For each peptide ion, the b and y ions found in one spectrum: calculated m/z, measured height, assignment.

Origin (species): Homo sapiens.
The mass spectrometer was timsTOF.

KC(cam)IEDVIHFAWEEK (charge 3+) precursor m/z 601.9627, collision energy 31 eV
289.133 32 b2
405.195 62 y6(2+)
405.198 42 y3
473.725 100 y7(2+)
498.253 51 b8(2+)
531.260 15 b4
579.801 28 y9(2+)
646.286 47 b5
662.314 55 y5
745.355 55 b6
758.378 66 y12(2+)
764.866 55 b12(2+)
809.383 14 y6
838.393 73 y13(2+)
858.439 49 b7
946.442 21 y7
995.498 51 b8

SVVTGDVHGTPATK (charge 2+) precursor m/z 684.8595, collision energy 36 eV
286.176 72 b3
387.224 89 b4
416.250 55 y4
517.298 100 y5
559.272 72 b6
574.320 64 y6
658.341 50 b7
711.378 67 y7
795.400 89 b8
925.474 47 y9
953.469 25 b10
982.495 35 y10
1083.543 30 y11
1182.611 34 y12

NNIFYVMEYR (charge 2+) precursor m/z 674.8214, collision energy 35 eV
229.093 38 b2
342.177 61 b3
598.265 69 y4
697.334 53 y5
860.397 100 y6
1007.466 31 y7

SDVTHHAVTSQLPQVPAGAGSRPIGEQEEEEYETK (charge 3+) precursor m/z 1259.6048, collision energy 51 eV
540.266 77 y4
669.309 61 y5
677.300 56 b6
751.373 66 b14(2+)
800.908 100 b15(2+)
1035.485 9 b10
1251.093 84 y23(2+)
1276.628 45 b12
1515.239 63 y28(2+)

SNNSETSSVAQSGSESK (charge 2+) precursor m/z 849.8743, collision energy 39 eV
316.125 91 b3
403.157 53 b4
507.241 23 y5
532.200 39 b5
633.247 45 b6
722.332 100 y7
793.369 23 y8
906.380 60 b9
979.469 18 y10
1066.501 59 y11
1167.549 56 y12
1296.591 29 y13

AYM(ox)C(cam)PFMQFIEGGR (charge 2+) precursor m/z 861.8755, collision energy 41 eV
289.162 67 y3
382.143 88 b3
418.204 80 y4
531.289 88 y5
542.174 66 b4
639.227 38 b5
678.357 75 y6
806.416 32 y7
1045.394 58 b8
1084.524 49 y9
1181.577 11 y10
1305.547 100 b10
1341.608 13 y11

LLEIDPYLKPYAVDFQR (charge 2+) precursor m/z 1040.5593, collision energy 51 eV
356.218 21 b3
450.246 87 y3
584.329 41 b5
664.341 19 y5
681.382 55 b6
735.378 79 y6
844.445 21 b7
898.442 58 y7
957.529 52 b8
995.495 100 y8
1123.589 53 y9
1496.790 52 y12

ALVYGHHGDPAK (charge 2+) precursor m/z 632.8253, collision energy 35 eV
284.197 28 b3
315.203 51 y3
447.260 42 b4
487.251 52 y5
624.310 39 y6
641.341 45 b6
761.369 57 y7
818.390 73 y8
950.448 100 b9
981.454 7 y9
1080.522 40 y10

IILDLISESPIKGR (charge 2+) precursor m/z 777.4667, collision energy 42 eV
340.259 27 b3
360.235 18 y3
455.286 100 b4
568.370 57 b5
570.372 26 y5
657.404 71 y6
681.455 29 b6
768.487 29 b7
786.447 40 y7
873.479 59 y8
897.529 17 b8
986.563 14 y9
1099.647 16 y10
1214.674 25 y11
1327.758 20 y12

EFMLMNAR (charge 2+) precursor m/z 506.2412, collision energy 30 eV
277.118 53 b2
360.199 60 y3
408.159 13 b3
491.239 100 y4
521.243 26 b4
604.324 78 y5
735.364 85 y6
882.432 29 y7

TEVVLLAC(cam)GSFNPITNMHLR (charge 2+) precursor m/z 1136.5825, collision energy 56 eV
231.098 79 b2
288.203 75 y2
330.166 68 b3
425.262 38 y3
429.234 75 b4
542.318 96 b5
556.302 35 y4
655.403 46 b6
670.345 89 y5
726.440 52 b7
771.393 100 y6
886.470 62 b8
981.530 39 y8
1030.524 39 b10
1242.641 22 y10
1329.673 80 y11
1386.695 53 y12
1546.725 81 y13
1617.762 64 y14

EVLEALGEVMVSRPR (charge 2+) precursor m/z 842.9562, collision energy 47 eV
342.202 62 b3
471.245 60 b4
515.305 60 y4
542.282 100 b5
614.373 93 y5
655.366 66 b6
712.388 57 b7
745.414 49 y6
844.482 29 y7
940.499 28 b9
973.525 59 y8
1030.546 58 y9
1143.630 44 y10
1170.608 35 b11
1214.667 50 y11
1343.710 53 y12
1413.741 56 b13

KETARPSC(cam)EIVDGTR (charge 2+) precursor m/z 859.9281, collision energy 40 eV
258.145 100 b2
333.188 72 y3
430.230 57 b4
586.331 57 b5
1133.526 25 y10
1386.668 27 b12